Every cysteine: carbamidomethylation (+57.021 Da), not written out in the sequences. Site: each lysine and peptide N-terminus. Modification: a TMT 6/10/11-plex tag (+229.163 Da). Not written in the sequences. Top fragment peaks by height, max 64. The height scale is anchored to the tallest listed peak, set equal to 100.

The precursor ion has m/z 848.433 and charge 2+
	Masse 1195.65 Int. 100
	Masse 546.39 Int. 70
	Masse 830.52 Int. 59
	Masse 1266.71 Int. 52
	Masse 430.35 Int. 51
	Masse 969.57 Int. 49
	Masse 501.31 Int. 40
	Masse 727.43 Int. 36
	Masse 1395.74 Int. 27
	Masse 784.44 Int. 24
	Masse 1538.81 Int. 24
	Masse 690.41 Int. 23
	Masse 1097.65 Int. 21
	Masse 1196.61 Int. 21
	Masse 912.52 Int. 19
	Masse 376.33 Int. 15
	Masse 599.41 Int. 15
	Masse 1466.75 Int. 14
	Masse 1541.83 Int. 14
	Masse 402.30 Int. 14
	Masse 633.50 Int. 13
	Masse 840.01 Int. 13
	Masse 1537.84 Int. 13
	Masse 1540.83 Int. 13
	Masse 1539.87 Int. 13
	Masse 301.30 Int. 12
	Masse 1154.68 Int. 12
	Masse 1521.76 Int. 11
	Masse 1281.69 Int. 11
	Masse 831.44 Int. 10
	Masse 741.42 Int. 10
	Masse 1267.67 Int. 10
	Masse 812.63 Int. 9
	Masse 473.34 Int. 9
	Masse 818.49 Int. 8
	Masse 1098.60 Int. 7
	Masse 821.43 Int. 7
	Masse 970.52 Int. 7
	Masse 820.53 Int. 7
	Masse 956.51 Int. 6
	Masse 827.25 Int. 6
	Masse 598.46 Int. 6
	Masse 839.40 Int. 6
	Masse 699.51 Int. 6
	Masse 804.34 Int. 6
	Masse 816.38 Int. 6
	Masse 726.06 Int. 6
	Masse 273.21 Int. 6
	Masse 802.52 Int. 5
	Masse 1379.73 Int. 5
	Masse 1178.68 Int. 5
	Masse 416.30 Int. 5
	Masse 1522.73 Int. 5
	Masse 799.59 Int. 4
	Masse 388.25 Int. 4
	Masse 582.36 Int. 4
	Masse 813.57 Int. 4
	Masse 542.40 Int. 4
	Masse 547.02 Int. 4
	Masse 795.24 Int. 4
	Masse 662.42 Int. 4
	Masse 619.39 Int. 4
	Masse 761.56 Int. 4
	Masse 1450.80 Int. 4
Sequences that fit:
  AEAPEGQGQGPQAAR (99%)
Formula: C67[13C]4H115N22[15N]O25; Monoisotopic mass: 1694.8539 Da; Intensity explained: 57%; Bond coverage: 9 of 14; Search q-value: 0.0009; From protein: Protein phosphatase 1, regulatory subunit 12C (Ppp1r12c, F6XWD4); Species: Mus musculus; Residues whose order the peaks leave open: P4-E5, G6-Q9, P11-Q12
Assignments:
- 542.40: y5
- 599.41: y6
- 969.57: y10
- 1195.65: y12
- 1266.71: y13
- 1395.74: y14
- 301.30: b1
- 430.35: b2
- 501.31: b3
- 1097.65: b9
- 1154.68: b10
- 1379.73: b12
- 1450.80: b13
- 1521.76: b14
- 582.36: y6-NH3
- 1178.68: y12-NH3
- 273.21: a1
- 402.30: a2
- 473.34: a3
- 699.51: a5
- 727.43: y7 or b5
- 784.44: b6 or y8
- 912.52: y9 or b7
- 839.40: p-H2O²⁺
- 970.52: y10 isotope
- 1196.61: y12 isotope
- 1267.67: y13 isotope
- 1522.73: b14 isotope

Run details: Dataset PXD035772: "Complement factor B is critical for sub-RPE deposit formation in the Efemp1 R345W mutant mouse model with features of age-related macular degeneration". Sample origin: Mus musculus. Peptides were generated by digestion with trypsin. Measured on Orbitrap Fusion Lumos (CID). Fragments were measured at unit resolution, so match them within 0.5 m/z.